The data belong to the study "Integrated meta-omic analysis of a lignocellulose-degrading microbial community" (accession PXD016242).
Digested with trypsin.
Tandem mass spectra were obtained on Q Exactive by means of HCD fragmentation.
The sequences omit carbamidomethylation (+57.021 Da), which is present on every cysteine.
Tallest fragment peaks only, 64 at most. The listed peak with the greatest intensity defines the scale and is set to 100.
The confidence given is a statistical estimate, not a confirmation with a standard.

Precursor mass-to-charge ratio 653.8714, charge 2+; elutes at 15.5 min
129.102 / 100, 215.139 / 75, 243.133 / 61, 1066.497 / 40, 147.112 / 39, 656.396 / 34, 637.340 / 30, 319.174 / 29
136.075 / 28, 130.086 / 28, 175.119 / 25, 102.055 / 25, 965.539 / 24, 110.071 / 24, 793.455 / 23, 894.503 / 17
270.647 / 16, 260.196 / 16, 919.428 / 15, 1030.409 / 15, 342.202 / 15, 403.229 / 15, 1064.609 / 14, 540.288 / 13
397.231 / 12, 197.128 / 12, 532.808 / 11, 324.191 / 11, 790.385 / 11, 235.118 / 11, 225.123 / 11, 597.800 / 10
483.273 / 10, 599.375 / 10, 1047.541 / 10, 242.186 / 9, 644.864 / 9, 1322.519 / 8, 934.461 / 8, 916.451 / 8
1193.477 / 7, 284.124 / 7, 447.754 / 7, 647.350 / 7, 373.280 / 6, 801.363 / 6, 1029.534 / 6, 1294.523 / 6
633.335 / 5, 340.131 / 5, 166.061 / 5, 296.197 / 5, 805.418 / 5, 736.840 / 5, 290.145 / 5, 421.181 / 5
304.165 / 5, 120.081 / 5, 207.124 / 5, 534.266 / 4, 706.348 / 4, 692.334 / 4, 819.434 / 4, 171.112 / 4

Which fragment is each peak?
y1 147.112
y2 260.196
y3 373.280
y5 599.375
y6 656.396
y7 793.455
y7++ 397.231
y8 894.503
y8++ 447.754
y9 965.539
y9++ 483.273
y10 1064.609
y10++ 532.808
b2 243.133
b3 342.202
b8 805.418
b9 934.461
b10 1047.541
y1-H2O 129.102
y1-NH3 130.086
y2-H2O 242.186
b2-H2O 225.123
b3-H2O 324.191
b6-H2O 633.335
b9-H2O 916.451
b10-H2O 1029.534
a1 102.055
a2 215.139
parent-H2O++ 644.864
internal VA 171.112
internal GPE 284.124
internal HGPE 421.181
immonium H 110.071

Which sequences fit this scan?
ELVATHGPELLK
Match confidence: very high
Other contenders: nothing close

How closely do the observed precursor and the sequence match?
From the calculated m/z, 653.8719, an error of -0.8 ppm follows.

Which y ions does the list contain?
y1, y2, y3, y5, y6, y7, y8, y9 and y10.

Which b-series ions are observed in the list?
b2, b3, b8, b9 and b10.

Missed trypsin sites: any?
It has none.